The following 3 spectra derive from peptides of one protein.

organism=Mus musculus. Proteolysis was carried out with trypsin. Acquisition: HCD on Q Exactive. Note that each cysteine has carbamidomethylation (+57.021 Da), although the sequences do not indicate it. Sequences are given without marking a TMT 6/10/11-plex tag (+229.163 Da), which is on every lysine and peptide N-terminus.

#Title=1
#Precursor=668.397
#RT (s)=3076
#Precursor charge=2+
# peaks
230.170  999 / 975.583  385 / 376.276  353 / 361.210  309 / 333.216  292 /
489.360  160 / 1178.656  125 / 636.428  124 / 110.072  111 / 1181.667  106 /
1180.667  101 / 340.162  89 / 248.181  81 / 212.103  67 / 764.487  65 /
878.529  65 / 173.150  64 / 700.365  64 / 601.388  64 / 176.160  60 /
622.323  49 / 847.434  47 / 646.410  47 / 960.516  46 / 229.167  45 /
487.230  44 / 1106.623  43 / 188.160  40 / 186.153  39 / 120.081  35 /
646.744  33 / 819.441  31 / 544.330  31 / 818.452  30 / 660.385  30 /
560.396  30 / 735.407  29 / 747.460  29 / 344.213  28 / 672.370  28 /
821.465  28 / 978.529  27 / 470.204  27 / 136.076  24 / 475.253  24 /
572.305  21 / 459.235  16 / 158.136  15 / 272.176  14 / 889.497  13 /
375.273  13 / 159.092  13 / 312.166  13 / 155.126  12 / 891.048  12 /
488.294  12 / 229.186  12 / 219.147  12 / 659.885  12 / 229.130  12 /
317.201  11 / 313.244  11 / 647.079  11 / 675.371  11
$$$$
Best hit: MPNQFLK - 99%
What each peak is: y1 at 376.276, y2 at 489.360, y3 at 636.428, y4 at 764.487, y5 at 878.529, y6 at 975.583, y6++ at 488.294, b1 at 361.210, b3 at 572.305, b4 at 700.365, b5 at 847.434, b6 at 960.516, y4-NH3 at 747.460, a1 at 333.216, a4 at 672.370, a5 at 819.441, prec-NH3++ at 659.885, int PN at 212.103, int PNQ at 340.162, int PNQF at 487.230, imm. F at 120.081, whole tag at 230.170

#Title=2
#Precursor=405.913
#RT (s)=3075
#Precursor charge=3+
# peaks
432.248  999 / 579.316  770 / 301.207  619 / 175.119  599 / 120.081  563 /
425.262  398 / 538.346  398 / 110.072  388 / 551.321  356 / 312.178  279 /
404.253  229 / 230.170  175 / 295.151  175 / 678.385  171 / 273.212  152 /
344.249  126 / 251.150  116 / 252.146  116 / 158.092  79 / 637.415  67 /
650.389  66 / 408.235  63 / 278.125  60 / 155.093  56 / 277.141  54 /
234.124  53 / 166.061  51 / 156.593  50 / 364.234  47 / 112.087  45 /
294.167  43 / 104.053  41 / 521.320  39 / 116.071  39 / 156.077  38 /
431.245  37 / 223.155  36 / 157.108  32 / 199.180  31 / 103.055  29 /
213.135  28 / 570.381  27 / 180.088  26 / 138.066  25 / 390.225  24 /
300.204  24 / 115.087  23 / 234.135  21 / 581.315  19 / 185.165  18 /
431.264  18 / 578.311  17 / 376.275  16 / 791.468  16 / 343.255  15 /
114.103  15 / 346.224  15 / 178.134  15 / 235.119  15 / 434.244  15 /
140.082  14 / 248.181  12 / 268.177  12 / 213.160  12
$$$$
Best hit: AMFVLLHR - 99%
What each peak is: y1 at 175.119, y2 at 312.178, y2++ at 156.593, y3 at 425.262, y3++ at 213.135, y4 at 538.346, y5 at 637.415, b1 at 301.207, b2 at 432.248, b3 at 579.316, b4 at 678.385, b5 at 791.468, y1-H2O at 157.108, y1-NH3 at 158.092, y2-H2O at 294.167, y2-NH3 at 295.151, y3-NH3 at 408.235, y4-NH3 at 521.320, a1 at 273.212, a2 at 404.253, a3 at 551.321, a4 at 650.389, int VL-CO at 185.165, int VL at 213.160, int LH-CO at 223.155, int LH at 251.150, int LLH at 364.234, imm. M at 104.053, imm. H at 110.072, imm. R-NH3 at 112.087, imm. F at 120.081, whole tag at 230.170

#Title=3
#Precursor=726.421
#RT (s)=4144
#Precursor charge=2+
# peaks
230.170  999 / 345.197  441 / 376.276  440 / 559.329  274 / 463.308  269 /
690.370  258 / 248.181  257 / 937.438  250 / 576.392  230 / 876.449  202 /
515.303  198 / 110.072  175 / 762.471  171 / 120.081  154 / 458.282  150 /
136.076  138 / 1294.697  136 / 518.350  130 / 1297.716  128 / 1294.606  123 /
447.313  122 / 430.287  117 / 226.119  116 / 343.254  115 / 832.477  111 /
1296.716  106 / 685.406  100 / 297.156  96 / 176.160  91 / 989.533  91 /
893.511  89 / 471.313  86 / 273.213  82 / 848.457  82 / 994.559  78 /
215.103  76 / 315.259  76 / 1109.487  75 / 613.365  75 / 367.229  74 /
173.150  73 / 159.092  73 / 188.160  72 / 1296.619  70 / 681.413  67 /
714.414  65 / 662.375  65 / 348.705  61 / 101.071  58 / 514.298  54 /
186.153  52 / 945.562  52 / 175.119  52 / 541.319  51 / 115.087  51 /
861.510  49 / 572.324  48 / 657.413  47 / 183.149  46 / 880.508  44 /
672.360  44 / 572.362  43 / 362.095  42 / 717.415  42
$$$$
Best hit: DITMWLSK - 99%
What each peak is: y1 at 376.276, y2 at 463.308, y3 at 576.392, y4 at 762.471, y5 at 893.511, y6 at 994.559, b1 at 345.197, b2 at 458.282, b3 at 559.329, b4 at 690.370, b5 at 876.449, b6 at 989.533, b3-H2O at 541.319, b4-H2O at 672.360, a2 at 430.287, a4 at 662.375, a5 at 848.457, prec-H2O++ at 717.415, imm. W at 159.092, whole tag at 230.170

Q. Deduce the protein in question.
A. Ryanodine receptor 2 (Ryr2, E9Q401).